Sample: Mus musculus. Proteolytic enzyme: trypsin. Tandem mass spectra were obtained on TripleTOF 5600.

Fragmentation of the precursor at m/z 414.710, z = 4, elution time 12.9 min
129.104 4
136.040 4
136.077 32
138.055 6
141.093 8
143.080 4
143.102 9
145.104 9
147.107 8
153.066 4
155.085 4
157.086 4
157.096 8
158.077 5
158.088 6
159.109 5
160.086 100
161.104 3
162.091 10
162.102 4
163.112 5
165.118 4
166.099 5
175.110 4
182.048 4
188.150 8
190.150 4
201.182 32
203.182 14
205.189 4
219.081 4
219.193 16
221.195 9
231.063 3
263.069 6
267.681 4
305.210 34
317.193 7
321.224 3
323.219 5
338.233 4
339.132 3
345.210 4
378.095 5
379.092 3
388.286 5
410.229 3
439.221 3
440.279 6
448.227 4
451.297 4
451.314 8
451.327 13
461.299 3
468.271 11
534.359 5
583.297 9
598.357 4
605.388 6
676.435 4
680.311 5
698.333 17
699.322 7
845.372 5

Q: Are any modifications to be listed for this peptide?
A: Yes, the peptide has an iTRAQ 8-plex tag on the N-terminus, oxidation on M4, oxidation on M8 and an iTRAQ 8-plex tag on K9.

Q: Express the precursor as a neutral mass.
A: Take the m/z, subtract 1.00728, multiply what remains by 4, and you get 1654.811 Da.

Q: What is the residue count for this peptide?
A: 9 residues.

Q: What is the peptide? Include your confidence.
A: [iTRAQ8plex]-YDDM[Oxidation]AAAM[Oxidation]K[iTRAQ8plex] (high, 90%); else [iTRAQ8plex]-YDDM[Oxidation]ASAMK[iTRAQ8plex] (very low, 10%)
The fragments do not clearly separate these candidates.

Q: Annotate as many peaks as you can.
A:
136.077: imm Y
305.210: cleaved tag
440.279: a1+
451.314: y1+
468.271: b1+
583.297: b2+
598.357: y2+
605.388: y3-CH4SO+
680.311: b3-H2O+
698.333: b3+
845.372: b4+

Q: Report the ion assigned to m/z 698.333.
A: The ion b3+ accounts for m/z 698.333: the first 3 residues (YDD), charge 1+.

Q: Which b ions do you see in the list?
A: b1, b2, b3 and b4.

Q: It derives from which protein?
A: 14-3-3 protein gamma (Ywhag, P61982), residues 20 to 28; the same sequence is also encoded elsewhere (other genes: 1).